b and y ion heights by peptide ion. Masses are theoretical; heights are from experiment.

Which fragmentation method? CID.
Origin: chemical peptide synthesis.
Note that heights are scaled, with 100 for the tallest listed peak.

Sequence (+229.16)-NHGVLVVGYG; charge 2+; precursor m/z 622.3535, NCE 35
239.103; 4 "y2"
296.124; 2 "y3"
344.213; 1 "b1"
375.727; 43 "b5²⁺"
395.193; 10 "y4"
425.261; 66 "b6²⁺"
474.795; 38 "b7²⁺"
481.272; 3 "b2"
494.261; 5 "y5"
503.306; 100 "b8²⁺"
538.294; 2 "b3"
584.837; 29 "b9²⁺"
607.345; 5 "y6"
637.362; 7 "b4"
750.446; 9 "b5"
763.435; 1 "y8"
849.514; 25 "b6"
900.494; 1 "y9"
948.583; 5 "b7"
1005.604; 3 "b8"

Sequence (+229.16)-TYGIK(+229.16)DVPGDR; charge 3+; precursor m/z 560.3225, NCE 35
175.119; 11 "y1"
290.146; 6 "y2"
331.218; 4 "b1"
444.220; 10 "y4"
494.281; 2 "b2"
508.290; 2 "y7²⁺"
511.326; 8 "b5²⁺"
543.289; 65 "y5"
568.839; 87 "b6²⁺"
593.343; 4 "y9²⁺"
618.374; 25 "b7²⁺"
658.315; 2 "y6"
664.387; 2 "b4"
674.875; 10 "y10²⁺"
695.411; 3 "b9²⁺"
752.924; 100 "b10²⁺"
1348.742; 2 "y10"

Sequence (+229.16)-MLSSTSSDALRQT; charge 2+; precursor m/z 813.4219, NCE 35
248.124; 13 "y2"
361.211; 19 "b1"
404.225; 3 "y3"
439.222; 1 "y8²⁺"
474.295; 18 "b2"
517.309; 4 "y4"
533.262; 2 "y10²⁺"
561.327; 12 "b3"
588.346; 83 "y5"
648.359; 10 "b4"
689.864; 45 "b11²⁺"
703.373; 36 "y6"
749.406; 14 "b5"
753.893; 61 "b12²⁺"
790.405; 11 "y7"
836.439; 6 "b6"
877.437; 10 "y8"
923.471; 5 "b7"
978.485; 7 "y9"
1038.497; 100 "b8"
1065.517; 13 "y10"
1109.535; 15 "b9"
1152.549; 26 "y11"
1222.619; 11 "b10"
1265.633; 22 "y12"
1378.720; 1 "b11"

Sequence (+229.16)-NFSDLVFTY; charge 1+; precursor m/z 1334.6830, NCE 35
491.282; 3 "b2"
578.314; 5 "b3"
693.341; 76 "b4"
806.425; 58 "b5"
905.493; 100 "b6"
1052.561; 62 "b7"
1153.609; 35 "b8"

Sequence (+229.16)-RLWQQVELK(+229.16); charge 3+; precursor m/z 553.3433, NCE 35
193.639; 4 "b1²⁺"
250.181; 2 "b2²⁺"
343.221; 9 "b3²⁺"
359.239; 2 "y4²⁺"
376.276; 68 "y1"
386.271; 6 "b1"
407.250; 13 "b4²⁺"
471.280; 92 "b5²⁺"
489.360; 85 "y2"
499.355; 6 "b2"
520.814; 45 "b6²⁺"
585.335; 100 "b7²⁺"
618.402; 79 "y3"
641.877; 38 "b8²⁺"
685.435; 8 "b3"
717.471; 36 "y4"
813.493; 9 "b4"
845.529; 8 "y5"
941.552; 8 "b5"
1040.620; 4 "b6"
1169.663; 6 "b7"
1282.747; 2 "b8"

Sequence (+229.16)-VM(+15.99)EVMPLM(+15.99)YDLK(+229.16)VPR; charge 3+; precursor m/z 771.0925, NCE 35
421.295; 10 "y5²⁺"
728.498; 100 "y4"
738.926; 7 "y10²⁺"
1045.562; 3 "b7"

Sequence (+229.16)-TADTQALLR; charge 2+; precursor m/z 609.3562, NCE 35
175.119; 4 "y1"
288.203; 1 "y2"
300.695; 2 "y5²⁺"
331.218; 7 "b1"
401.287; 2 "y3"
402.255; 5 "b2"
472.324; 3 "y4"
517.282; 97 "b3"
618.330; 3 "b4"
701.430; 100 "y6"
746.388; 9 "b5"
816.457; 7 "y7"
817.425; 29 "b6"
887.495; 13 "y8"
930.509; 25 "b7"
1043.593; 17 "b8"

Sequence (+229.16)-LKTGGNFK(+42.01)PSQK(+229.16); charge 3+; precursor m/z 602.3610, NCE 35
344.713; 27 "y4²⁺"
376.276; 12 "y1"
429.766; 11 "y5²⁺"
471.349; 4 "b2"
474.279; 3 "b7²⁺"
503.300; 8 "y6²⁺"
504.334; 7 "y2"
559.332; 50 "b8²⁺"
560.322; 44 "y7²⁺"
572.397; 3 "b3"
588.832; 1 "y8²⁺"
591.366; 8 "y3"
629.418; 2 "b4"
651.374; 2 "b10²⁺"
667.867; 2 "y10²⁺"
686.440; 1 "b5"
688.419; 100 "y4"
715.404; 2 "b11²⁺"
731.914; 1 "y11²⁺"
800.483; 4 "b6"
858.525; 6 "y5"
947.551; 5 "b7"
1117.657; 11 "b8"